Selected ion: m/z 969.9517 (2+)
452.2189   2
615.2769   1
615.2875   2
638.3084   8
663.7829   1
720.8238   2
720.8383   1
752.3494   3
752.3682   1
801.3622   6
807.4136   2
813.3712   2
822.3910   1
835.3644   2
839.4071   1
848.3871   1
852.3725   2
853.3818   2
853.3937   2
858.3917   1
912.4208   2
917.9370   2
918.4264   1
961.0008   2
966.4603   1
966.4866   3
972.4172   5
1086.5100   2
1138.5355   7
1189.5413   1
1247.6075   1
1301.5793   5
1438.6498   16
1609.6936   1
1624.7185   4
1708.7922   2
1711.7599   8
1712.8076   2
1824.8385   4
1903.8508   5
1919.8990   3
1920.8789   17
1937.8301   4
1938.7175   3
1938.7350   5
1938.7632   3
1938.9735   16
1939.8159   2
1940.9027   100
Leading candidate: NISWHYGDLTHYYNR
Posterior probability: 99%
Mods: none | Chemical formula: C89H119N25O25 | Theoretical neutral mass: 1937.8809 Da | Bonds covered: 12 of 14 | From protein: T9SS C-terminal target domain-containing protein (D1632_11065, A0A3M7LF51) | Protein positions: 47-61 | Measured neutral mass: 1937.889 Da | Residues the ladder does not order: Y13-R15
Assignments: 452.2189 y3; 615.2875 y4; 638.3084 b5; 752.3494 y5; 801.3622 b6; 853.3937 y6; 858.3917 b7; 966.4866 y7; 1086.5100 b9; 1138.5355 y9; 1301.5793 y10; 1438.6498 y11; 1624.7185 y12; 1711.7599 y13; 1824.8385 y14

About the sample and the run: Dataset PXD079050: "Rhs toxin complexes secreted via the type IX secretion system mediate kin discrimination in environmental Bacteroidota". This sample is of Chryseobacterium nematophagum origin. Sample details: material: culture supernatant (secreted proteins); genotype: wild type; time: overnight culture; extract: TCA precipitation. Digestion was done with trypsin. Which instrument? timsTOF HT.